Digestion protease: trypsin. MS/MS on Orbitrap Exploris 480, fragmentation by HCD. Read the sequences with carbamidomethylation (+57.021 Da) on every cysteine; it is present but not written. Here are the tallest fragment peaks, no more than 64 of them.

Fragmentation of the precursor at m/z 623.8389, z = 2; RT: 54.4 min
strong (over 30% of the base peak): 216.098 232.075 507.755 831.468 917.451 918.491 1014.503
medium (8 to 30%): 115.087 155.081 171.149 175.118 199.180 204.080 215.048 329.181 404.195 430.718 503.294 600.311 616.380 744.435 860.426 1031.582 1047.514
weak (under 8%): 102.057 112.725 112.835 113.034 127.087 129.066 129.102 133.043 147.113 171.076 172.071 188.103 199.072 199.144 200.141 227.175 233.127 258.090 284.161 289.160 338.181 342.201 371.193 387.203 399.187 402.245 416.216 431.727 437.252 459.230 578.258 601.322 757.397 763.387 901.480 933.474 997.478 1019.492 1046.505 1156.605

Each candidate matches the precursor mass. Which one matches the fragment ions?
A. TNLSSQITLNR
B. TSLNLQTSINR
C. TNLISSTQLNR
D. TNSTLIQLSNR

Answer: A
Matched b and y ions: 12 for A, 5 for B, 7 for C and 4 for D.

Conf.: 0.99
Labelled peaks:
* 175.118 = y(1)
* 188.103 = a(2)
* 199.072 = b(2)-NH3
* 216.098 = b(2)
* 289.160 = y(2)
* 329.181 = b(3)
* 399.187 = b(4)-NH3
* 402.245 = y(3)
* 416.216 = b(4)
* 503.294 = y(4)
* 616.380 = y(5)
* 744.435 = y(6)
* 831.468 = y(7)
* 901.480 = y(8)-NH3
* 918.491 = y(8)
* 1031.582 = y(9)